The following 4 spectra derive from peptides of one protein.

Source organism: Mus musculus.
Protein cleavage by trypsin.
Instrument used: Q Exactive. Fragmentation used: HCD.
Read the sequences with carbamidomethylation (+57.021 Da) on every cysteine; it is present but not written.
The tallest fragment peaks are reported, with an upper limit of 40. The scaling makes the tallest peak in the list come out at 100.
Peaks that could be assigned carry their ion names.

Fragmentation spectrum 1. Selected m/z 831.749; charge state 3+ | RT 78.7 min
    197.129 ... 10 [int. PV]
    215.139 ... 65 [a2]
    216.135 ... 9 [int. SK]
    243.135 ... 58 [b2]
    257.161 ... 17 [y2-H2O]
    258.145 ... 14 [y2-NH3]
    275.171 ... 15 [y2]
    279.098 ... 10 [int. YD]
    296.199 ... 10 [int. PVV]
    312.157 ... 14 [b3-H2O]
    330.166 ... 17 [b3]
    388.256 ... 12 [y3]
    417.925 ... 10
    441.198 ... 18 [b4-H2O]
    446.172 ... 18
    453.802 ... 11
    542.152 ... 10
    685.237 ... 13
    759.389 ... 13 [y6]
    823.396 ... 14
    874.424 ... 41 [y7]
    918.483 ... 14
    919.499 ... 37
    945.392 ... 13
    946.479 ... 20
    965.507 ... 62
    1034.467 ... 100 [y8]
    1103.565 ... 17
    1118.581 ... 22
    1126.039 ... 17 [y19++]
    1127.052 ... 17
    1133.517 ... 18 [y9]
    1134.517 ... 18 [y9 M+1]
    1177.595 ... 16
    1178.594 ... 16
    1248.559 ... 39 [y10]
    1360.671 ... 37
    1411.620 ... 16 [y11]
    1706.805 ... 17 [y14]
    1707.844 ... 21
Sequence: IESELSKPVVYDVCDNQEIQK
Confidence: secure
Lower-ranked matches: n/a

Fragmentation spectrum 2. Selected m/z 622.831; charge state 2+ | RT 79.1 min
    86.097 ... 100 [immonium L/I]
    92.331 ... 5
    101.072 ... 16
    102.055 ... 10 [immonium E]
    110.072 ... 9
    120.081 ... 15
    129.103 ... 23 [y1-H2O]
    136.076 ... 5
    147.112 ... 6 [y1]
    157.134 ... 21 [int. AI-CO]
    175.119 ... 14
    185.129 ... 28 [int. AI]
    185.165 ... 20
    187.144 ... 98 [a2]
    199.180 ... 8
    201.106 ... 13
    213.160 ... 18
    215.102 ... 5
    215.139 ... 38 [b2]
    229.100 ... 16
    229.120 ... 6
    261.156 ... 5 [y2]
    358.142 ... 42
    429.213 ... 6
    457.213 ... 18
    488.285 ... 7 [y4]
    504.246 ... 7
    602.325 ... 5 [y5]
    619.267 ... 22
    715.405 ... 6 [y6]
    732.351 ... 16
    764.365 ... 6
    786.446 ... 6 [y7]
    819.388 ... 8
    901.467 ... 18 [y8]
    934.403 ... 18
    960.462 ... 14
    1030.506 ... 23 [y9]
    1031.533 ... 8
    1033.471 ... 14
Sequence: TLEDAINNLNK
Confidence: secure
Lower-ranked matches: n/a

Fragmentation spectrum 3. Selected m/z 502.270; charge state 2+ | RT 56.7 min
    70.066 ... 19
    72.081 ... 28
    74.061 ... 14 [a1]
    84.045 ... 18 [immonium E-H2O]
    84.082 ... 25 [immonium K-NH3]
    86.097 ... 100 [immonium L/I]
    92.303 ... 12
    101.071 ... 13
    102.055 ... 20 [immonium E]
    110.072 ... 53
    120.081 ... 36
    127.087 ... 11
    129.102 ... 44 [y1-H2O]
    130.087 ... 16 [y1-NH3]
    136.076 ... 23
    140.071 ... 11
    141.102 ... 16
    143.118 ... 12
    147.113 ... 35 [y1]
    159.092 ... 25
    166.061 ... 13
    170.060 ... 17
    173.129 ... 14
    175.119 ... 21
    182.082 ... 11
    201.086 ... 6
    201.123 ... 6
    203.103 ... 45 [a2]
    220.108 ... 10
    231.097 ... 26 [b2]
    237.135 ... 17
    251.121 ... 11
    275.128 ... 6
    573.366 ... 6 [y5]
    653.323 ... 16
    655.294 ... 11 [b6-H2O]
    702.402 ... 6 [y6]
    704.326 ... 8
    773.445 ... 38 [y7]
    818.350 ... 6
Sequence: TEAELEALK
Confidence: secure
Lower-ranked matches: n/a

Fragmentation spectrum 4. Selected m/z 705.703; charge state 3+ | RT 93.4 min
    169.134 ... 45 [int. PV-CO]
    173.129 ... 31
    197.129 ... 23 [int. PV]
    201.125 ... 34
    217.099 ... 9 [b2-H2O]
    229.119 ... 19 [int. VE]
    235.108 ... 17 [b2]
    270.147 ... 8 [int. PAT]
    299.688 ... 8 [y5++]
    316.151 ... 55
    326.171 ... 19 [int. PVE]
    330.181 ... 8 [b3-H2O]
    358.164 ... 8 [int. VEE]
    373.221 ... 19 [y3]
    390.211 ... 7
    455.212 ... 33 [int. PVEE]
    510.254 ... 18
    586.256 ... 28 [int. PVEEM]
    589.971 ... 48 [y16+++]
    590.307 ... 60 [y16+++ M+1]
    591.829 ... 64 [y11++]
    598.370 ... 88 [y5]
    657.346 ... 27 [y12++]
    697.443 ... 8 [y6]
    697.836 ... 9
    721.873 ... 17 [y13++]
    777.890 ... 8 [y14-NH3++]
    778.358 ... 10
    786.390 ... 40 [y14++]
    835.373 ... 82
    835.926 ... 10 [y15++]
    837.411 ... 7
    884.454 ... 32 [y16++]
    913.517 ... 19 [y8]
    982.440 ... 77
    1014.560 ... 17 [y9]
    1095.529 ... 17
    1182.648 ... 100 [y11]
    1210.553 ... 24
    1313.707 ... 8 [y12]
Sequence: FSLPVEEMPATSEVPKPTR
Confidence: secure
Lower-ranked matches: n/a
Looks chimeric with: SLDLFGCEVTNR/2 at m/z 705.84, with 201.125 (b2), 316.151 (b3), 390.211 (y3), 778.358 (y6), 835.373 (y7), 982.440 (y8), 1095.529 (y9), 1210.553 (y10)

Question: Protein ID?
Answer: Nesprin-2 (Syne2, Q6ZWQ0).